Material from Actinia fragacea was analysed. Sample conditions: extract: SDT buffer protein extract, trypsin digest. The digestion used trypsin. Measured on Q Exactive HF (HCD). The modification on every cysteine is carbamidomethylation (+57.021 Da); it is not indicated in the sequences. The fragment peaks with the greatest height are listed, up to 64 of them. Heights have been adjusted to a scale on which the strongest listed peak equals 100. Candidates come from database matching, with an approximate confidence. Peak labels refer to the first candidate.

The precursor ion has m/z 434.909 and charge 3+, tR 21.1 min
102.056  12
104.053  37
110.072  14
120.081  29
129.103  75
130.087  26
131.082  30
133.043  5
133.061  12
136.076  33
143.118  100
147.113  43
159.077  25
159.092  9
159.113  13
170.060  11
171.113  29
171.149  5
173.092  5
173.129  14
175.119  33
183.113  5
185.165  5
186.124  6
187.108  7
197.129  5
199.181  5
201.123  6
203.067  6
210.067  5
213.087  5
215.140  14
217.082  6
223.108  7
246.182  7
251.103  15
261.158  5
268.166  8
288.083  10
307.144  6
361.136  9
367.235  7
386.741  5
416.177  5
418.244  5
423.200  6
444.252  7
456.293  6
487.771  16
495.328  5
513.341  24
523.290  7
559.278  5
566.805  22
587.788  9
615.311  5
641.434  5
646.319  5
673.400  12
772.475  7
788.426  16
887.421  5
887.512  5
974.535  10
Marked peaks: [(147.11, "y1+"), (246.18, "y2+"), (159.11, "y3++"), (513.34, "y5+"), (641.43, "y6+"), (772.48, "y7+"), (386.74, "y7++"), (887.51, "y8+"), (444.25, "y8++"), (974.54, "y9+"), (487.77, "y9++"), (523.29, "y10++"), (566.81, "y11++"), (171.11, "b2+"), (129.10, "y1-H2O+"), (130.09, "y1-NH3+"), (143.12, "a2+"), (131.08, "SA-CO internal"), (159.08, "SA internal"), (187.11, "VS internal"), (197.13, "PV internal"), (203.07, "SD internal"), (268.17, "PVA internal"), (361.14, "SASD internal"), (367.24, "PVAV internal"), (104.05, "immonium M")]
Peptide call: AVSASDMKPVAVK, 0.99
Elemental formula: C56H99N15O18S | Cleavages seen: 10 of 12 | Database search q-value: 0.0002 | Order not shown by the fragments: A1-V2, P9-V10